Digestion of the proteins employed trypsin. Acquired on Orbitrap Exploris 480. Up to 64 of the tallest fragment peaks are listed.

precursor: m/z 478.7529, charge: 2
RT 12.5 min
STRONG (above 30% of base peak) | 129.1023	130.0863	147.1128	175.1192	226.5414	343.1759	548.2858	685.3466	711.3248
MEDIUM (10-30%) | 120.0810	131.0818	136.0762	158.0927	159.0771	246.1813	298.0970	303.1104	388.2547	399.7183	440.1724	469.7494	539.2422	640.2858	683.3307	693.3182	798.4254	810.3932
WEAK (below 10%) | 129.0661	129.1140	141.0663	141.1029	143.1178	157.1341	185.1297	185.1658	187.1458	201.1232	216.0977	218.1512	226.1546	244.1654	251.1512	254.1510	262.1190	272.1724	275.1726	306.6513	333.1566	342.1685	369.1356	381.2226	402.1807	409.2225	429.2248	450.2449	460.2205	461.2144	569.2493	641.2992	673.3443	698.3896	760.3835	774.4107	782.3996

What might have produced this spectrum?
GTLHC[+57.0215]AAVK (99%)

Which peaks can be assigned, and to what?
129.1023 [y(1)-H2O], 130.0863 [y(1)-NH3], 131.0818 [a(2)], 141.0663 [b(2)-H2O], 147.1128 [y(1)], 159.0771 [b(2)], 244.1654 [a(3)], 246.1813 [y(2)], 251.1512 [int. LH], 254.1510 [b(3)-H2O], 298.0970 [int. HC[+57.0215]], 303.1104 [int. C[+57.0215]AA], 343.1759 [y(6)++], 369.1356 [int. HC[+57.0215]A], 381.2226 [a(4)], 388.2547 [y(4)], 399.7183 [y(7)++], 402.1807 [int. C[+57.0215]AAV], 409.2225 [b(4)], 440.1724 [int. HC[+57.0215]AA], 450.2449 [y(8)++], 469.7494 [parent-H2O++], 548.2858 [y(5)], 569.2493 [b(5)], 640.2858 [b(6)], 683.3307 [a(7)], 685.3466 [y(6)], 693.3182 [b(7)-H2O], 711.3248 [b(7)], 782.3996 [a(8)], 798.4254 [y(7)], 810.3932 [b(8)]

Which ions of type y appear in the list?
y1, y2, y4, y5, y6, y7 and y8.

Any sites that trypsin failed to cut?
No missed cleavages.